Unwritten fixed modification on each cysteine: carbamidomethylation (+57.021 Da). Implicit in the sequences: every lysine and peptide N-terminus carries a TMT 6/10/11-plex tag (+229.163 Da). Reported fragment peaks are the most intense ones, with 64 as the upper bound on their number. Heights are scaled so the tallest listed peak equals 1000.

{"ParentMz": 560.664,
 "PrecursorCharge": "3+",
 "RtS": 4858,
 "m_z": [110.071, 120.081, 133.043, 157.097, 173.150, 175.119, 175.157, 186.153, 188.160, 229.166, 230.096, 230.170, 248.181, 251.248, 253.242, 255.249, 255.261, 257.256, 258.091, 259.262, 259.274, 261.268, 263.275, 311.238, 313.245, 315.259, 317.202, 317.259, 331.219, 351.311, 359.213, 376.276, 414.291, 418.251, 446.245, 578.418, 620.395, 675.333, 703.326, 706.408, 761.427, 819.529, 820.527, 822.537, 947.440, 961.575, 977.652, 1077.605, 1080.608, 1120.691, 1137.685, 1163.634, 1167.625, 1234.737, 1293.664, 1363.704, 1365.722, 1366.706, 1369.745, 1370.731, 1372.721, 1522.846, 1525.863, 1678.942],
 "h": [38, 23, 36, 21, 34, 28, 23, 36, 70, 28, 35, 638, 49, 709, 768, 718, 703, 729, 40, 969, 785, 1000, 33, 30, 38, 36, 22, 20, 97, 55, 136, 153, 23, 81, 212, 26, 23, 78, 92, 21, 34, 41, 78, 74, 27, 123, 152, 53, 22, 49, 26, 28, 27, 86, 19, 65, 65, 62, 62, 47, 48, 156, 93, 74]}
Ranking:
1) ESPCPFKK, 90%
Formula: C68[13C]12H129N14[15N]3O19S | Calculated mass: 1678.9685 Da | Bonds covered: 5 of 7 | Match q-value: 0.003 | Source protein: Sialate O-acetylesterase (MGAL_10B088044, A0A8B6FQ59) | Residues: 498-505 | Taxon: Mytilus galloprovincialis | Residues whose order the peaks leave open: P5-K7
Matched peaks:
120.081	immonium F
133.043	immonium C(cam)
230.170	cleaved tag
331.219	a1
359.213	b1
376.276	y1
418.251	a2
446.245	b2
675.333	a4
703.326	b4
977.652	y4
1137.685	y5
1234.737	y6

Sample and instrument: organism=Mytilus galloprovincialis. Digestion was done with trypsin. Mass spectrometer used: LTQ Orbitrap Elite.